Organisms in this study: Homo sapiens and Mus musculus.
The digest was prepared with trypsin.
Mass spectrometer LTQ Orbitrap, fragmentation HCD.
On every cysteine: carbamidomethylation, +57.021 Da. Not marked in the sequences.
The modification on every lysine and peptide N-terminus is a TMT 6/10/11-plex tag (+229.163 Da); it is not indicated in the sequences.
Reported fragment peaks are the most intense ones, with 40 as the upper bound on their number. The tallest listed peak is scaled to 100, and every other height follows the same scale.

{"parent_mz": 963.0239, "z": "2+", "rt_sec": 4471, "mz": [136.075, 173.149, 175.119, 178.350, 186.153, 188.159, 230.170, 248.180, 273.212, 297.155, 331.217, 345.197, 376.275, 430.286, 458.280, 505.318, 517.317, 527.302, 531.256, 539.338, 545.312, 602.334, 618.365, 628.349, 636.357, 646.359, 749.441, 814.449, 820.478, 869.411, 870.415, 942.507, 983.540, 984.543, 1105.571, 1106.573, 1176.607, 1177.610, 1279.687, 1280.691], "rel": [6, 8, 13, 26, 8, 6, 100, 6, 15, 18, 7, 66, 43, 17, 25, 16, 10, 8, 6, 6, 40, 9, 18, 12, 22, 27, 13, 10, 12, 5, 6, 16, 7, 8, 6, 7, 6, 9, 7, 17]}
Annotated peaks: 376.275: y1, 505.318: y2, 636.357: y3, 749.441: y4, 820.478: y5, 983.540: y6, 1279.687: y9, 345.197: b1, 458.280: b2, 545.312: b3, 646.359: b4, 814.449: b6, 942.507: b7, 1105.571: b8, 1176.607: b9, 527.302: b3-H2O, 628.349: b4-H2O, 430.286: a2, 517.317: a3, 618.365: a4, 297.155: PAQ internal, 531.256: PAQYA internal, 136.075: imm. Y, 230.170: whole tag, 984.543: y6 isotope, 1106.573: b8 isotope
Peptide: DLSTPAQYALMEK, 99%
Modified residues: only the fixed ones; Bonds covered: 11 of 12; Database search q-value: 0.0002; Source protein: Ras-related protein Rab-34 (RAB34, Q9BZG1); Species: Homo sapiens; Observed mass: 1924.033 Da